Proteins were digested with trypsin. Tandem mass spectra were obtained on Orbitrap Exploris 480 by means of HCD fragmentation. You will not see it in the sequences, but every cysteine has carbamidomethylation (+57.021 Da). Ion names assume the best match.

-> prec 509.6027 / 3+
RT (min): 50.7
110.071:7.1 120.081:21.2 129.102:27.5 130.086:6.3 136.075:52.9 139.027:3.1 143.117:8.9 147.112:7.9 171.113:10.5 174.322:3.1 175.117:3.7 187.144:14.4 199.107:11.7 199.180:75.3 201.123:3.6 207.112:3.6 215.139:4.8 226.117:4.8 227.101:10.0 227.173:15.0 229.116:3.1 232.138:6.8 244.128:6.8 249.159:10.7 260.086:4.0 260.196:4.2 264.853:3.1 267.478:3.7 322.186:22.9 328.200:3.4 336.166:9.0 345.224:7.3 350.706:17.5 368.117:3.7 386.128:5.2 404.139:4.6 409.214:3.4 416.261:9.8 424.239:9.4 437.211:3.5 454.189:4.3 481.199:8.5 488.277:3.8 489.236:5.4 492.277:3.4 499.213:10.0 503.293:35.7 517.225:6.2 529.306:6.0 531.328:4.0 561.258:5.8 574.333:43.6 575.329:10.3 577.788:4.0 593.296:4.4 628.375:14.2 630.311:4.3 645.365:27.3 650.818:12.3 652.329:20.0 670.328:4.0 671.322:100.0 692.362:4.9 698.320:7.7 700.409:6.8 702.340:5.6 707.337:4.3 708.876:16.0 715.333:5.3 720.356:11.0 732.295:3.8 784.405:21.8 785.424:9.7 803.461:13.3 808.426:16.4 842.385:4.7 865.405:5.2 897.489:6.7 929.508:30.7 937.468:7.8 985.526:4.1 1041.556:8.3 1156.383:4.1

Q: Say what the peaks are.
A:
y5 671.322
a2 199.180
y2 322.186
y6 784.405
imm(F) 120.081
b2 227.173
y12^2 650.818
y5^2 336.166
y9 1041.556
imm(H) 110.071
y7 897.489
y11^2 593.296
b7 630.311
DGS internal 260.086
y1 175.117
y3 437.211

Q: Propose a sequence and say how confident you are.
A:
- LIDGSGSIIPHDFR (confident)

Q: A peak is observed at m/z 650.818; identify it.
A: The signal at m/z 650.818 is annotated y12^2: the last 12 residues (DGSGSIIPHDFR), charge 2+.

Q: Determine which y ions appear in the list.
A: y1, y2, y3, y5, y6, y7, y9, y11 and y12.

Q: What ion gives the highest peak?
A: The peak at m/z 671.322 belongs to y5, i.e. the last 5 residues (PHDFR), charge 1+.